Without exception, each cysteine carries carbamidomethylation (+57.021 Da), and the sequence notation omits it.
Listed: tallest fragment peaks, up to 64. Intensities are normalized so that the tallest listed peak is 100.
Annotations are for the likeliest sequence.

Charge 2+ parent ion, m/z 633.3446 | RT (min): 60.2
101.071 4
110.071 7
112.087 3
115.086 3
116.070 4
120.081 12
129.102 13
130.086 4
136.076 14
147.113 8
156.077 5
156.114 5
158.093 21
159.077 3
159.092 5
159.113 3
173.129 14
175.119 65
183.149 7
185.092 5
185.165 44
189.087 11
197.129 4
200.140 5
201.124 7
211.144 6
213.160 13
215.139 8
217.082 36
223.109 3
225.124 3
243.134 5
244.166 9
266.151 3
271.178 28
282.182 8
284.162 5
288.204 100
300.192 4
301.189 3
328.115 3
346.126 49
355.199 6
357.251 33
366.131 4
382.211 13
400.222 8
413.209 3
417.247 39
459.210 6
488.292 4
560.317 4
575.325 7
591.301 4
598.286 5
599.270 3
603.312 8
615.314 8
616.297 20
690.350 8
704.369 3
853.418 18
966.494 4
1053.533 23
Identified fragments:
* 147.113 = y1 +K
* 357.251 = y3 +PL
* 488.292 = y4 +M
* 575.325 = y5 +S
* 690.350 = y6 +D
* 853.418 = y7 +Y
* 966.494 = y8 +I
* 1053.533 = y9 +S
* 213.160 = b2 +LV
* 300.192 = b3 +S
* 129.102 = y1-H2O
* 130.086 = y1-NH3
* 282.182 = b3-H2O
* 185.165 = a2
* 366.131 = YDS internal
* 136.076 = imm. Y
Putative IDs: {"LVSIYDSMPLK": "high, 99%"}
Mods: none
Matched intensity: 26%
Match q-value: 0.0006
Protein's organism: Zalophus californianus
Residues the ladder does not order: L1-V2, P9-L10

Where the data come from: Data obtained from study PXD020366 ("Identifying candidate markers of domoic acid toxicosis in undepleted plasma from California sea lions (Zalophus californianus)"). In terms of species, the sample is from Zalophus californianus. Re-analysis of undepleted plasma from California sea lions with or without chronic domoic acid toxicosis, to find candidate protein markers of the disease. 31 plasma samples (14 with toxicosis, 17 without) were analysed in randomized order by label-free shotgun proteomics, with a pooled sample as technical replicate. Plasma diluted, reduced (DTT), alkylated (chloroacetamide), LysC/trypsin digested, C18 spin-column cleanup; nanoLC C18 65 min gradient on Orbitrap Fusion Lumos, positive mode, data-dependent HCD, high-resolution MS1 and MS2, label-free MS1 quantification. Sample conditions: material: plasma, undepleted. The digestion used trypsin. The peptides were measured on Orbitrap Fusion Lumos.